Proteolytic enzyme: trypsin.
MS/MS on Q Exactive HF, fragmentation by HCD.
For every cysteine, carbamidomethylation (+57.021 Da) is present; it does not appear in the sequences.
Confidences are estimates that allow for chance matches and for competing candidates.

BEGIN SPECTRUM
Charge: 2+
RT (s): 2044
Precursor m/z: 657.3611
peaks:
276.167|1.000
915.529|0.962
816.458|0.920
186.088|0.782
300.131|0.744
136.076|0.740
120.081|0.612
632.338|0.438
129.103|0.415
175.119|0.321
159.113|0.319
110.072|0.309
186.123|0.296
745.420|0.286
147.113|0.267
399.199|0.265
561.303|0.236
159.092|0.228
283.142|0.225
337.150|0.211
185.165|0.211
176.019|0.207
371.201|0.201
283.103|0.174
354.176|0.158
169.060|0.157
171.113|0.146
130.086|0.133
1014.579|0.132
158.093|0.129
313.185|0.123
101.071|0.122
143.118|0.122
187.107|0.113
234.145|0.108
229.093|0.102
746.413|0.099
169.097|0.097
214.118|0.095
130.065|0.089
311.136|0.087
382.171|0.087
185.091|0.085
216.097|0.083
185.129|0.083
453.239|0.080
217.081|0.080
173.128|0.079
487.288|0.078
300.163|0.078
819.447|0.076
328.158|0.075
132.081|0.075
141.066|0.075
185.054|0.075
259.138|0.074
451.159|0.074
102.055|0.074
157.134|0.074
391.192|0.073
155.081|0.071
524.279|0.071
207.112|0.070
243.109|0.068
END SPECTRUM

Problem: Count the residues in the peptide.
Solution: The peptide is 13 residues long.

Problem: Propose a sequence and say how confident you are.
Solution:
1. ANNVVAIAGIDTR	99%

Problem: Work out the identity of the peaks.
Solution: 143.12 (int(VA-CO)), 157.13 (int(AI-CO)), 158.09 (a2), 169.06 (b2-NH3), 171.11 (int(VA)), 175.12 (y1), 185.13 (int(AI)), 186.09 (b2), 186.12 (int(NV-CO)), 214.12 (int(NV)), 217.08 (int(DT)), 229.09 (int(NN)), 259.14 (y2-NH3), 276.17 (y2), 283.10 (b3-NH3), 300.13 (b3), 313.19 (int(NVV)), 382.17 (b4-NH3), 391.19 (y3), 399.20 (b4), 561.30 (y5), 632.34 (y6), 745.42 (y7), 816.46 (y8), 915.53 (y9)

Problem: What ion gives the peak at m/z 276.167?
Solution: m/z 276.167 is assigned as y2, that is, the last 2 residues (TR), charge 1+.